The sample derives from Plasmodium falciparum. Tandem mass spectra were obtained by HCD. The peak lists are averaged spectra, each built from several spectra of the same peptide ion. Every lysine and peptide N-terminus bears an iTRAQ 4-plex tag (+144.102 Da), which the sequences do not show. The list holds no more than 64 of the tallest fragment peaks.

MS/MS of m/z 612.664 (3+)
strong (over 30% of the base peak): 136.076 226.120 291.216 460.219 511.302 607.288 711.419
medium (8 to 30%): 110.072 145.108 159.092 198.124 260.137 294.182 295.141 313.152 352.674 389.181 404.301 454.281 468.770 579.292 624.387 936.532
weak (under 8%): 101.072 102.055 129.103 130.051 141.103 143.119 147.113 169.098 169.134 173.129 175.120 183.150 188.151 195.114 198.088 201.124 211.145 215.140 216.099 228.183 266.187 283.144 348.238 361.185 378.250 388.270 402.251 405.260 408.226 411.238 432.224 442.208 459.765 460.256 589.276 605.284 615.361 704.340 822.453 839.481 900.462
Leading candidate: DEAFPPVPQSLGYK 99%
Modifications: only the fixed ones; Molecular formula: C80[13C]6H130N18[15N]2O24; Matched intensity: 82%; Order not fixed by the main ion series: P6-V7
Assignments: Q immonium (101.072), E immonium (102.055), Y immonium (136.076), cleaved tag (145.108), int SL-CO (173.129), int PP (195.114), int QS-H2O (198.088), int PQ-CO (198.124), int SL (201.124), int QS (216.099), int PQ (226.120), b1 (260.137), y1 (291.216), int PPV (294.182), int PQS-H2O (295.141), int PQS (313.152), a2 (361.185), b2 (389.181), y6-H2O++ (411.238), a3 (432.224), b3-H2O (442.208), y2 (454.281), y7-H2O++ (459.765), b3 (460.219), y7-NH3++ (460.256), y7++ (468.770), y3 (511.302), a4 (579.292), b4-H2O (589.276), b4 (607.288), y10++ (615.361), y4 (624.387), b5 (704.340), y5 (711.419), y6-NH3 (822.453), y6 (839.481), b7 (900.462), y7 (936.532)